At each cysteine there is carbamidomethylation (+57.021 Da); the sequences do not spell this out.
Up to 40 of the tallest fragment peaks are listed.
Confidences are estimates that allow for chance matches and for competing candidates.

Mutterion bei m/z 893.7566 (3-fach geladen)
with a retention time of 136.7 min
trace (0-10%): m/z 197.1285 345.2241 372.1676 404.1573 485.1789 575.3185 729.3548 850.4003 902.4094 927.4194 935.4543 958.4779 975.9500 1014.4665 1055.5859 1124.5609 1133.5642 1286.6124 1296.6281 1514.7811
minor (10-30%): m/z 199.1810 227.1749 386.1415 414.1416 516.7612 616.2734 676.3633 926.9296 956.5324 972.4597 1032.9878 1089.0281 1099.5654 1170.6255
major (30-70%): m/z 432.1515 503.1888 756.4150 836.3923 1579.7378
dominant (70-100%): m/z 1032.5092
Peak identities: 345.22 -> y3, 575.32 -> y5, 676.36 -> y6, 836.39 -> y7, 935.45 -> y8, 1032.51 -> y9, 516.76 -> y9++, 1133.56 -> y10, 1296.63 -> y11, 1579.74 -> y14, 902.41 -> y16++, 975.95 -> y17++, 1089.03 -> y19++, 1124.56 -> y20++, 432.15 -> b3, 503.19 -> b4, 616.27 -> b5, 729.35 -> b6, 850.40 -> y15-NH3++, 414.14 -> b3-H2O, 485.18 -> b4-H2O, 404.16 -> a3, 197.13 -> internal PV, 199.18 -> internal IL-CO, 227.17 -> internal IL, 372.17 -> internal FSH
Leading candidate: [+43.0058]-DSWAILFSHPADYTPVCTTELGR
Estimated confidence: 0.85
Calculated monoisotopic mass: 2678.2435 Da | Error: +1.7 ppm | Share of listed intensity explained: 75% | Protein's organism: Nematostella vectensis | Order not fixed by the main ion series: D1-W3, S8-H9, P10-D12, T19-E20, L21-R23

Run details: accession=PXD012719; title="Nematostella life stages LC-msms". Organism of origin: Nematostella vectensis. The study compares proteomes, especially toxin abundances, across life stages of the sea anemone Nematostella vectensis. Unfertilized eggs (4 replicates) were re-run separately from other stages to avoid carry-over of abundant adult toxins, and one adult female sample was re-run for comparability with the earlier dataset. Digested with trypsin. Acquired on Q Exactive with HCD.